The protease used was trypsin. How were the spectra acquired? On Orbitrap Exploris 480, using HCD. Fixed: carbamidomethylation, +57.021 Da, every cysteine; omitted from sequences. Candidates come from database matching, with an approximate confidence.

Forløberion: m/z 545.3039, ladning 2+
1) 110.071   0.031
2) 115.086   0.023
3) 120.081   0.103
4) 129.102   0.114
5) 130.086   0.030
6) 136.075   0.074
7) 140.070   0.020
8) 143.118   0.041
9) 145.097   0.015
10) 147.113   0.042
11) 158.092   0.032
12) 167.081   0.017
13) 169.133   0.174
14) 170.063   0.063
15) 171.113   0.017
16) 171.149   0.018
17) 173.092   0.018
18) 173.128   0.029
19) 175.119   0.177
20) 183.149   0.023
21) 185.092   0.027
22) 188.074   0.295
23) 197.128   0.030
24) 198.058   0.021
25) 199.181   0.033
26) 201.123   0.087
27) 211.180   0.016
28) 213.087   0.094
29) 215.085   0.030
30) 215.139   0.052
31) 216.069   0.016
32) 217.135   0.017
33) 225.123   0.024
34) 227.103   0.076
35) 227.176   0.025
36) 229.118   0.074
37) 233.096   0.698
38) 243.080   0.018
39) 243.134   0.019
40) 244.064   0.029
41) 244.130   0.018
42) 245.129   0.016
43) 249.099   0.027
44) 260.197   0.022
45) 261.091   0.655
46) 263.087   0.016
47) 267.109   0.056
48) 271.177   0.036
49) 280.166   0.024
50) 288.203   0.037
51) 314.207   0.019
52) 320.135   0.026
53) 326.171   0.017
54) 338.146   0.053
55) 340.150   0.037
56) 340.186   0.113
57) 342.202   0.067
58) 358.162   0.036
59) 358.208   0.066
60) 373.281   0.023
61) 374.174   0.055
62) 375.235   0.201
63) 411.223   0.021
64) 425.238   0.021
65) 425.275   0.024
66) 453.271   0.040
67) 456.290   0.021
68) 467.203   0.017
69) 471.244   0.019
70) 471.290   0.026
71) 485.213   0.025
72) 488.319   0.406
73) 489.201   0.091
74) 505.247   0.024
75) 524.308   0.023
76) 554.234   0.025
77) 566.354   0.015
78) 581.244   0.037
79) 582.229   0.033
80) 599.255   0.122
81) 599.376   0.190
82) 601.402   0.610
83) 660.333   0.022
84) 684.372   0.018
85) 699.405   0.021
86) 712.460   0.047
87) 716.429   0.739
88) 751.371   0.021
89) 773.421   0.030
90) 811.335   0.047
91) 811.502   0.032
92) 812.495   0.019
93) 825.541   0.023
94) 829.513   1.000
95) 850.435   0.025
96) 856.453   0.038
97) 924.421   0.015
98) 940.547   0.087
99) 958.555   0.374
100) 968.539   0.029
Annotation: 175.12 y1+, 288.20 y2+, 375.24 y3+, 488.32 y4+, 601.40 y5+, 716.43 y6+, 829.51 y7+, 958.56 y8+, 261.09 b2+, 374.17 b3+, 489.20 b4+, 158.09 y1-NH3+, 271.18 y2-NH3+, 358.21 y3-NH3+, 471.29 y4-NH3+, 699.41 y6-NH3+, 811.50 y7-H2O+, 940.55 y8-H2O+, 243.08 b2-H2O+, 233.10 a2+, 173.13 LS-CO internal, 199.18 IL-CO internal, 201.12 LS internal, 215.14 EI-CO internal, 225.12 EI-H2O internal, 227.18 IL internal, 229.12 ID internal, 243.13 EI internal, 314.21 ILS internal, 340.15 EID-H2O internal, 342.20 IDI internal, 358.16 EID internal, 471.24 EIDI internal
Potential peptides: {"MEIDILSLR": 0.99}
Mods: none; Formula: C47H84N12O15S; Precursor error: +3.0 ppm; Intensity explained: 67%; Cleavages seen: 8 of 8; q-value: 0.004; Stretches of unproven order: none
Another precursor seems to contribute: EHAFNPDILPELLK, charge 3, m/z 545.96; its peaks: 147.11 y1+, 260.20 y2+, 267.11 b2+, 338.15 b3+, 373.28 y3+, 485.21 b4+, 599.26 b5+, 599.38 y5+, 712.46 y6+, 811.34 b7+, 825.54 y7+, 924.42 b8+